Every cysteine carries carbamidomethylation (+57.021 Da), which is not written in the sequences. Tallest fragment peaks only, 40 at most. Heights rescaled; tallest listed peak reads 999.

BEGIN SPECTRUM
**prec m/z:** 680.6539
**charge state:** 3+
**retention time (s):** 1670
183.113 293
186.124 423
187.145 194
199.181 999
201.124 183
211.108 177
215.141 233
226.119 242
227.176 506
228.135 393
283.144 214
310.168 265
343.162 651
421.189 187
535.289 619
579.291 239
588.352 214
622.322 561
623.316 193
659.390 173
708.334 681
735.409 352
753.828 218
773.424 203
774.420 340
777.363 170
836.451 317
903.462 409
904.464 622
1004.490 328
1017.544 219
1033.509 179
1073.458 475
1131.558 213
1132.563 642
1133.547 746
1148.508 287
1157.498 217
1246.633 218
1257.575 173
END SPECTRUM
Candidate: HLNVDEYSDMTLSPQYK (confidence 90%)
Modified residues: none; Elemental formula: C89H134N22O31S; Theoretical neutral mass: 2038.9306 Da; Share of listed intensity explained: 24%
Interpreted peaks: [(211.108, "y3-17^2"), (535.289, "y4"), (579.291, "b5"), (622.322, "y5"), (708.334, "b6"), (735.409, "y6"), (836.451, "y7"), (1073.458, "b9")]

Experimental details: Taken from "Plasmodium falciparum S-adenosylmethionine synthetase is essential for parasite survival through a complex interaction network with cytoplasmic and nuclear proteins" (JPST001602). Experimental condition: organism: Plasmodium falciparum; strain: NF54; extract: streptavidin pull-down of biotinylated proteins; method: nanoLC-MS/MS Orbitrap Exploris 480 DDA positive mode. Protease used: trypsin. The data were collected using HCD fragmentation.